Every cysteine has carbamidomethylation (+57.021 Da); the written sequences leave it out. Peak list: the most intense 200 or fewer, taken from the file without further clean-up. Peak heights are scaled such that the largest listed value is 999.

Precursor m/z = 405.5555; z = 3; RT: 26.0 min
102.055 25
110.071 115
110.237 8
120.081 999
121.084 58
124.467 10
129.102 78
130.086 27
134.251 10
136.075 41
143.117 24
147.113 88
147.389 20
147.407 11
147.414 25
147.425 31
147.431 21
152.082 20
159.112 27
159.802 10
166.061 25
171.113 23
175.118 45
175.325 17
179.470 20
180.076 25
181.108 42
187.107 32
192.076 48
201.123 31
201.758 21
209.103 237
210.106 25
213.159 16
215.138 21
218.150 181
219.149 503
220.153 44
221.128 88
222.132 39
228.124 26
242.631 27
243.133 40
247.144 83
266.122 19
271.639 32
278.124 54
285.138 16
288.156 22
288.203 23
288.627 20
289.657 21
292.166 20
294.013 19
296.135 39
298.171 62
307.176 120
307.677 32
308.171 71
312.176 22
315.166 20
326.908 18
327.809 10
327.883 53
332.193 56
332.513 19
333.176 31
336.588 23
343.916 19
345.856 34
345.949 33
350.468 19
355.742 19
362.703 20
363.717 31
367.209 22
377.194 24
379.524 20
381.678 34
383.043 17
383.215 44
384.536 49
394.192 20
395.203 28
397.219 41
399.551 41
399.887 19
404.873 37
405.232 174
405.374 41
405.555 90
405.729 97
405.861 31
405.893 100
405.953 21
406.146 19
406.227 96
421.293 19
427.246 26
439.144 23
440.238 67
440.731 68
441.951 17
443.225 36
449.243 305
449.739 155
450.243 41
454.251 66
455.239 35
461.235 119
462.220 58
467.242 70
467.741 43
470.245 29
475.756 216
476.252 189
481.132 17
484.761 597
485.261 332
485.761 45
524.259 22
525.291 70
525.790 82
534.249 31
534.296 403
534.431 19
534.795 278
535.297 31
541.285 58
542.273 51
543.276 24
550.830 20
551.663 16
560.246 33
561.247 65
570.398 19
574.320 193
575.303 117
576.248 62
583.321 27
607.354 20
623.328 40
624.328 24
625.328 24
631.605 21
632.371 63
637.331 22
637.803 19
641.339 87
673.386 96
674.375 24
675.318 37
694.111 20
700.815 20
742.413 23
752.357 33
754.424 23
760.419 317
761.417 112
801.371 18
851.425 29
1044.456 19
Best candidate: FVAHSVLENAK
Reliability: 99%
Modifications: none; Molecular formula: C55H87N15O16; Monoisotopic mass: 1213.6455 Da; Intensity explained: 67%
Ions assigned:
- 120.081: imm F
- 484.761: y(9)(2+)
- 219.149: a(2)
- 534.296: y(10)(2+)
- 485.261: y(9)(2+) M+1
- 760.419: y(7)
- 449.243: y(8)(2+)
- 534.795: y(10)(2+) M+1
- 209.103: AH internal
- 475.756: y(9)-H2O(2+)
- 574.320: y(5)
- 218.150: y(2)
- 461.235: y(4)
- 110.071: imm H
- 761.417: y(7) M+1
- 405.893: parent(3+) M+1
- 673.386: y(6)
- 406.227: parent(3+) M+2
- 405.555: parent(3+)
- 147.113: y(1)
- 641.339: b(6)
- 247.144: b(2)
- 525.790: y(10)-H2O(2+) M+1
- 129.102: y(1)-H2O
- 308.171: VAH internal
- 525.291: y(10)-H2O(2+)
- 440.731: y(8)-NH3(2+)
- 440.238: y(8)-H2O(2+)
- 121.084: imm F M+1
- 332.193: y(3)
- 278.124: AHS-H2O internal
- 542.273: b(5)
- 485.761: y(9)(2+) M+2
- 220.153: a(2) M+1
- 181.108: AH-CO internal
- 399.551: parent-H2O(3+)
- 243.133: LE internal
- 623.328: b(6)-H2O
- 296.135: AHS internal
- 443.225: y(4)-H2O
- 455.239: b(4)
- 271.639: b(5)(2+)
- 187.107: SV internal
- 201.123: y(2)-NH3
- 535.297: y(10)(2+) M+2
- 395.203: VAHS internal
- 130.086: y(1)-NH3
- 159.112: SV-CO internal
- 427.246: a(4)
- 228.124: b(4)(2+)
- 102.055: imm E
- 210.106: AH internal M+1
- 624.328: b(6)-H2O M+1
- 543.276: b(5) M+1
- 143.117: VA-CO internal
- 742.413: y(7)-H2O
- 171.113: VA internal
- 754.424: b(7)
- 524.259: b(5)-H2O
- 215.138: LE-CO internal
- 315.166: y(3)-NH3
- 399.887: parent-H2O(3+) M+1
- 213.159: VL internal

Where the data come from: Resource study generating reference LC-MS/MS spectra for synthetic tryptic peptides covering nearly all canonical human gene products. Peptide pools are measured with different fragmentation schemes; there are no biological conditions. Fragmentation | HCD. Sample: chemically synthesised peptides.